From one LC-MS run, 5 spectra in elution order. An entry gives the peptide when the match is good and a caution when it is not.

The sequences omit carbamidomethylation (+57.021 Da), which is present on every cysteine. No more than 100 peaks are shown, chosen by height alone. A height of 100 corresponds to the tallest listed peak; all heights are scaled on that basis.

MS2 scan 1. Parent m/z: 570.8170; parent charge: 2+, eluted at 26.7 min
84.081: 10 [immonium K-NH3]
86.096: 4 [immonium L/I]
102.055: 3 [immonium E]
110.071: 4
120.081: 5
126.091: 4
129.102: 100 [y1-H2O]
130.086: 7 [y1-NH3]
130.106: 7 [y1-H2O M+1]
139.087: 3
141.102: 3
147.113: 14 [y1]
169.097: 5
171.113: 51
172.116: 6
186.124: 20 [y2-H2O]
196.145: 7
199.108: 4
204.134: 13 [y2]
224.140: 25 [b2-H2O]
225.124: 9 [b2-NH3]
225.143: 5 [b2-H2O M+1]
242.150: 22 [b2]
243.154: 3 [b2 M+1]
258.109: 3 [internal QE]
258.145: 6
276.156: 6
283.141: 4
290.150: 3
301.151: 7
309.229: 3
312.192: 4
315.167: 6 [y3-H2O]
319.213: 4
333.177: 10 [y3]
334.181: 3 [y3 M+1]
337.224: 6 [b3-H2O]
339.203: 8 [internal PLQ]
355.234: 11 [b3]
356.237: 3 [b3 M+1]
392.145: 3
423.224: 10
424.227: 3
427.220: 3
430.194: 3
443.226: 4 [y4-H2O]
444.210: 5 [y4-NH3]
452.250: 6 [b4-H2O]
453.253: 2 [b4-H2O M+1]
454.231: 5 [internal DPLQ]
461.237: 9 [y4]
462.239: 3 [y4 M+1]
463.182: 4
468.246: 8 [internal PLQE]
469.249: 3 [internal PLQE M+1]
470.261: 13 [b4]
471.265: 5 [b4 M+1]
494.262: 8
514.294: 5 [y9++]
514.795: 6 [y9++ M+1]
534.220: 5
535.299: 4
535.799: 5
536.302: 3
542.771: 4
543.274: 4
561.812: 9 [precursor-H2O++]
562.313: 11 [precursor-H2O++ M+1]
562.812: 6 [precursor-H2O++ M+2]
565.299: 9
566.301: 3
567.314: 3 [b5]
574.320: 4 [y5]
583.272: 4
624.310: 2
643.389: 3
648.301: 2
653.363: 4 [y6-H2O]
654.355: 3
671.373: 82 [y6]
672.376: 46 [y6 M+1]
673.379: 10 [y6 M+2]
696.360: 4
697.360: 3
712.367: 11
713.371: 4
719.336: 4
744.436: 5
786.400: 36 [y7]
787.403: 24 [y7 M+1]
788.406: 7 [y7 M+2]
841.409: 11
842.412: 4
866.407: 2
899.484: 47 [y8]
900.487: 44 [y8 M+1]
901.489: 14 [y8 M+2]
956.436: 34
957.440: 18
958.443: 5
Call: (+42.01)-AKIDPLQEGK (probable)
Precursor mass error: +0.7 ppm
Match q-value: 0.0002

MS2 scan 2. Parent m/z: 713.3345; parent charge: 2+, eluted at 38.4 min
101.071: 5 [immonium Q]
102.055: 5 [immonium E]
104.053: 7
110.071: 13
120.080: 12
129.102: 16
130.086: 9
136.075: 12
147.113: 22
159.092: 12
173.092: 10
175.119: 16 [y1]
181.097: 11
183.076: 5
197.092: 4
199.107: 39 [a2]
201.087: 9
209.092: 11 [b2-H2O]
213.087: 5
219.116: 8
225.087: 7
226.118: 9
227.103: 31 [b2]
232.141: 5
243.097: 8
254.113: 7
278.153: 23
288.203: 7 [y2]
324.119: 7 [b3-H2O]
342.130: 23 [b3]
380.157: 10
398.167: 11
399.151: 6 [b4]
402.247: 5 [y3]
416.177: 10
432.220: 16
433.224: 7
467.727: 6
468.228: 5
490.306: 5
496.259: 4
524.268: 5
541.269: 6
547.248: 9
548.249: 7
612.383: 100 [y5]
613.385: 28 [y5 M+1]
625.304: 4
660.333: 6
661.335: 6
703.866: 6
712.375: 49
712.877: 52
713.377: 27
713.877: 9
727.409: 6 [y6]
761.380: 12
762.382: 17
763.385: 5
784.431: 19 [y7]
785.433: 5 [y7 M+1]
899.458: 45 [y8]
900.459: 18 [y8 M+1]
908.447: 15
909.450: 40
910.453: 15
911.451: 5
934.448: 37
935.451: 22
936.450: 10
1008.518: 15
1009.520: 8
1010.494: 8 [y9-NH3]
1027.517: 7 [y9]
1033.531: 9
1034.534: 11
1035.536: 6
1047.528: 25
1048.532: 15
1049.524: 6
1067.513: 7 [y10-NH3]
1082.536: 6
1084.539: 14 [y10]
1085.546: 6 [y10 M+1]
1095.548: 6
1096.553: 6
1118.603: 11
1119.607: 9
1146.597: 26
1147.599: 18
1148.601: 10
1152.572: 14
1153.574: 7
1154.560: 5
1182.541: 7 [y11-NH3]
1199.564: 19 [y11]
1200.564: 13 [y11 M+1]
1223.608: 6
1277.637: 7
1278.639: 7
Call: (+26.02)-EADGQDGDPLNIR (likely)

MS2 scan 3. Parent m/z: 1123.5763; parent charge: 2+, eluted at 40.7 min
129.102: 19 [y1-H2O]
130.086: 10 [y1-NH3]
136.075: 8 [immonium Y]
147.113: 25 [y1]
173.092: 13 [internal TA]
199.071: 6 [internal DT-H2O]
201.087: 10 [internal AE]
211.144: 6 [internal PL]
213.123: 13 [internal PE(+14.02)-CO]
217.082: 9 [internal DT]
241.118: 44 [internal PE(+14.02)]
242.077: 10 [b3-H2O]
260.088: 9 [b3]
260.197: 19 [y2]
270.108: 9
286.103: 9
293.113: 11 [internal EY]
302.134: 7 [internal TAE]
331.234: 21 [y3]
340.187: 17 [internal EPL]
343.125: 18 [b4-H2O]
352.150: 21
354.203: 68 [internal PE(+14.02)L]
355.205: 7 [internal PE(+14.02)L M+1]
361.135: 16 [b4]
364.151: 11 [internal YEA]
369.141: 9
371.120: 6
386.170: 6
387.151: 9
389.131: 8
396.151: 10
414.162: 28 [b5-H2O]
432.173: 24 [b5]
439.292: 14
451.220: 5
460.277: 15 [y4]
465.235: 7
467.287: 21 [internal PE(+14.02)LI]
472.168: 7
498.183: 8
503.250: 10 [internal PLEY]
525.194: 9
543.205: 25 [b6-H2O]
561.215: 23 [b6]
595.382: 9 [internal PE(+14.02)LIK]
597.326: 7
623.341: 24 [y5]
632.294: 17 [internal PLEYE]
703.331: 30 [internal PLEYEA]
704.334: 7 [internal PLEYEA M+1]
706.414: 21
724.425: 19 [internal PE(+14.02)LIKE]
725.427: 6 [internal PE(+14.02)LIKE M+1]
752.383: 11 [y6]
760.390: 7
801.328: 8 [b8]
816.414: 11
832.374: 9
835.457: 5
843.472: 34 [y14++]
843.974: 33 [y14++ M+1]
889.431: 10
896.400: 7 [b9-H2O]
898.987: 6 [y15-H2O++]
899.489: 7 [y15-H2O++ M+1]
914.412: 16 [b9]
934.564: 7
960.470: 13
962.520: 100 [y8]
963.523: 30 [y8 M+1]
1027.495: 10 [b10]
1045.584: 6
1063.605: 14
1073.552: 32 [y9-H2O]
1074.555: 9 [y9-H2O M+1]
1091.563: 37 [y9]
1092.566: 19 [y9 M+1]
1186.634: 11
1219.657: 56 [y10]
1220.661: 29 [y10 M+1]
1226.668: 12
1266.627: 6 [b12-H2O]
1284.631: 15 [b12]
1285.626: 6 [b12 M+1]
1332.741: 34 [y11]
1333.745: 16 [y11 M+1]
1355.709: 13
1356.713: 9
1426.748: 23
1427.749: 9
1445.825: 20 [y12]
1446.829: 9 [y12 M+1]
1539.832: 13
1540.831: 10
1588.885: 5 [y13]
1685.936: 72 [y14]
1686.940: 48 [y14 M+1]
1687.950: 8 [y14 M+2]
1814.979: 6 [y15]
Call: GSDTAEPE(+14.02)LIKEPLEYEAIK (probable)
Precursor mass error: +0.7 ppm
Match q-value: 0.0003
From protein: succinate dehydrogenase (sdhA, A0A0S3UKA6)
Species: Prevotella intermedia

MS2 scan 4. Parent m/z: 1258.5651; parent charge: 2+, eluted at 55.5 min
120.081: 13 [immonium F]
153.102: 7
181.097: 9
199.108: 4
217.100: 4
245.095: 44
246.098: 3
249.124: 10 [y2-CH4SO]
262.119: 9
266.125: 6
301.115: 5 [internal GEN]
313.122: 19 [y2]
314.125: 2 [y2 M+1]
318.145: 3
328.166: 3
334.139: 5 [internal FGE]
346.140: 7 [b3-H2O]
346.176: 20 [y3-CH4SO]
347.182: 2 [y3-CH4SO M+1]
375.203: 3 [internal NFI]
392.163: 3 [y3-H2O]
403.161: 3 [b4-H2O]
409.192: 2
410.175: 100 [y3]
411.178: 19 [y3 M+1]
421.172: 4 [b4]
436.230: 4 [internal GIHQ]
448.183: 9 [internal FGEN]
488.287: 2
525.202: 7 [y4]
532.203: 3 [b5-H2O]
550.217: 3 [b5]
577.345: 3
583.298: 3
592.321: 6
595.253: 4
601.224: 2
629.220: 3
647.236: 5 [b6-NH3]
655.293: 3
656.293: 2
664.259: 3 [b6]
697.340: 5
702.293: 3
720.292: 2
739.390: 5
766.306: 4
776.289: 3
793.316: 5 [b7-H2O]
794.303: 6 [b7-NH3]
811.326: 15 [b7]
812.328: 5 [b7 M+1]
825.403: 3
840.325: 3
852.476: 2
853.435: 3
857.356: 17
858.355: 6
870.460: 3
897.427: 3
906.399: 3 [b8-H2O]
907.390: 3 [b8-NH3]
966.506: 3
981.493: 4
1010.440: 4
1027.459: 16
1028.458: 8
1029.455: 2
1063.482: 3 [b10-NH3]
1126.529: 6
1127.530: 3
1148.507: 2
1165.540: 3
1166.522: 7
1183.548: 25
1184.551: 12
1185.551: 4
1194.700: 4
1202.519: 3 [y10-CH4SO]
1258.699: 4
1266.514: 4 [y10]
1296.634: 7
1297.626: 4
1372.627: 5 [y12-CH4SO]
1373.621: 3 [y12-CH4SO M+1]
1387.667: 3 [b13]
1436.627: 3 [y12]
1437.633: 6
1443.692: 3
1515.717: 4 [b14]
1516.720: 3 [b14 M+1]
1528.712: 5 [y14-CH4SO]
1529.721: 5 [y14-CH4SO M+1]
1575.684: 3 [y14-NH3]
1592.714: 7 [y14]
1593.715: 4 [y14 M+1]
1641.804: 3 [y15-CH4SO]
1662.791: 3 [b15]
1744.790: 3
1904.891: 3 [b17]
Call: DTFGENFIGVGIHQFNQSDPM(+15.99)F (confident)
Precursor mass error: +1.7 ppm
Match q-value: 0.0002

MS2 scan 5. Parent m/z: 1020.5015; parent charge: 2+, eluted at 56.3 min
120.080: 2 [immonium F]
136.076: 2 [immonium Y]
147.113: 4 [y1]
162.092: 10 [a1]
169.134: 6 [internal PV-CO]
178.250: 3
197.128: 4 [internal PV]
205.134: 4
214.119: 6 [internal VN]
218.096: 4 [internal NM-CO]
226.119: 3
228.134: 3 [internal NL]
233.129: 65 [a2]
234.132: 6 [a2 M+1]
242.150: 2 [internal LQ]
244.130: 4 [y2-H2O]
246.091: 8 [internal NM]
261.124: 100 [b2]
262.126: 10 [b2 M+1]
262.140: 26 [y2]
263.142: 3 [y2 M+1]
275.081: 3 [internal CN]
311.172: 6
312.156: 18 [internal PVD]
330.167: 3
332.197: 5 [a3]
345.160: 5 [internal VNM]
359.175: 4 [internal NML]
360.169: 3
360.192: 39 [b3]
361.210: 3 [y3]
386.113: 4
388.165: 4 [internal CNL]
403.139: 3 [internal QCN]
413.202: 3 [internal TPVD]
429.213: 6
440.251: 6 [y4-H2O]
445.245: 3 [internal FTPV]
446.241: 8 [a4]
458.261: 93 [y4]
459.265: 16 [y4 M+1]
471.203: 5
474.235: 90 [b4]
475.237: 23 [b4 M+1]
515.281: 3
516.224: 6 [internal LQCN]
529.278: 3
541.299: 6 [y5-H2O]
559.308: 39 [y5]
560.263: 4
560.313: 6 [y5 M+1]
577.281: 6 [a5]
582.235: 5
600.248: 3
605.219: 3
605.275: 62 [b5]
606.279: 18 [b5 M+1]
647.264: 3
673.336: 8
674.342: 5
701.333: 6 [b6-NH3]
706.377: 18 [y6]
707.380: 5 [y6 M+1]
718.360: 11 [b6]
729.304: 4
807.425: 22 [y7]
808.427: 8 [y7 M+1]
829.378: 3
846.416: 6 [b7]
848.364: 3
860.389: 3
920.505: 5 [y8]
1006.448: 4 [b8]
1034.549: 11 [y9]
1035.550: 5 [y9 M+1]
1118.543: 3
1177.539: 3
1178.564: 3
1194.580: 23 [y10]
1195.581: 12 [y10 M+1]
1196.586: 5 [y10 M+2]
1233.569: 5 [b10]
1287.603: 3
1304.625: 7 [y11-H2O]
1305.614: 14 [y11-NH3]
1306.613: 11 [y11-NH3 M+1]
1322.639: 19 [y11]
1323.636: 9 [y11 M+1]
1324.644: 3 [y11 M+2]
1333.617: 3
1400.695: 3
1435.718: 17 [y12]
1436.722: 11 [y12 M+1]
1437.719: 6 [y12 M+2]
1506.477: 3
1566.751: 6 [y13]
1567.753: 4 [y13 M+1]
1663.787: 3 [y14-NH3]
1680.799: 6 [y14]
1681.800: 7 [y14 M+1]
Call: (+26.02)-YAVNMLQCNLTFTPVDK (probable)
Precursor mass error: +1.4 ppm
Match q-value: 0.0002

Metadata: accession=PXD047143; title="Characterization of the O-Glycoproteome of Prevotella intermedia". The sample was taken from Prevotella intermedia ATCC 25611 = DSM 20706. Peptides were produced with trypsin as the protease. Data were collected on Orbitrap Fusion Lumos.